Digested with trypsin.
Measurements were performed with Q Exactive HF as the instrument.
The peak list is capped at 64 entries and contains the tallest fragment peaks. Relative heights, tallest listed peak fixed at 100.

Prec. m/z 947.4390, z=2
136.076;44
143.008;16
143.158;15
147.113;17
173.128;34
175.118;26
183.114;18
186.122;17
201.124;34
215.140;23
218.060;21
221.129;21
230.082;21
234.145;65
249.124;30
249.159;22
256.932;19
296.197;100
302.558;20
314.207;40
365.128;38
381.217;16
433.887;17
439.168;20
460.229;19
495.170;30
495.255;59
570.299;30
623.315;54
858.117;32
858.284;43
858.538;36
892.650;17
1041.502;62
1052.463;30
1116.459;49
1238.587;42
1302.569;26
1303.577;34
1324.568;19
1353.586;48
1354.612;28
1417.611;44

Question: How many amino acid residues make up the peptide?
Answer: The peptide is 17 residues long.

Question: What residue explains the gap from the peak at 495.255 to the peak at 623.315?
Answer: The gap equals 128.060 and corresponds to glutamine (Q), which has a residue mass of 128.059.

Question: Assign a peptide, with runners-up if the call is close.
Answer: ISLYDGGM[+15.9949]GTM[+15.9949]IQNFSK
Match confidence: 99%

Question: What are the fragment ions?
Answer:
147.113 y(1)
234.145 y(2)
381.217 y(3)
495.255 y(4)
623.315 y(5)
1041.502 y(9)
1302.569 y(12)
1417.611 y(13)
201.124 b(2)
314.207 b(3)
1238.587 y(12)-CH4SO
183.114 b(2)-H2O
296.197 b(3)-H2O
173.128 a(2)
136.076 imm(Y)
1303.577 y(12)+i